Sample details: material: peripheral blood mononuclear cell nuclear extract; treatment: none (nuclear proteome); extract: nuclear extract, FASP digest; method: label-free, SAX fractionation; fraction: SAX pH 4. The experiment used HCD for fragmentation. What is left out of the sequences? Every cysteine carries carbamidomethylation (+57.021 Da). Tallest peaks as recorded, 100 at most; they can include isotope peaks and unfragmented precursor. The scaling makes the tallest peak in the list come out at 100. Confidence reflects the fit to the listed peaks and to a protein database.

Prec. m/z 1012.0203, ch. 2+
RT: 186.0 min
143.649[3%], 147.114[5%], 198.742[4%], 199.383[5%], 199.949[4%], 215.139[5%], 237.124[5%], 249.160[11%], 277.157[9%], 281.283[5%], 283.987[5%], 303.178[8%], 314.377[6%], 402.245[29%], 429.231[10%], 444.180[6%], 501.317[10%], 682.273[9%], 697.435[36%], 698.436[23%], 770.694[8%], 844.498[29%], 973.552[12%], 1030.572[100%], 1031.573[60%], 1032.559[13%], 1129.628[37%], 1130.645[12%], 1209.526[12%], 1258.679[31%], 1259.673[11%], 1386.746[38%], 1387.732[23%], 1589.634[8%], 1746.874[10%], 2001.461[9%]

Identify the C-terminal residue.
Arginine, R.

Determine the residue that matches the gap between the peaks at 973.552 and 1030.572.
Spacing 57.020 -> glycine (G), residue mass 57.021.

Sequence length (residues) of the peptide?
Length: 17 residues.

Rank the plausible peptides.
IYSSWQEVGEFPVVVQR
How sure: 0.99

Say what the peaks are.
249.160 (a2), 277.157 (b2), 303.178 (y2), 402.245 (y3), 501.317 (y4), 697.435 (y6), 698.436 (y6 iso1), 844.498 (y7), 973.552 (y8), 1030.572 (y9), 1031.573 (y9 iso1), 1129.628 (y10), 1258.679 (y11), 1259.673 (y11 iso1), 1386.746 (y12), 1746.874 (y15)

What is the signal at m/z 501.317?
Ion y4 is the peak at m/z 501.317: the last 4 residues (VVQR), charge 1+.

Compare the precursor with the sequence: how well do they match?
The calculated m/z is 1012.0178, so the error is +2.5 ppm.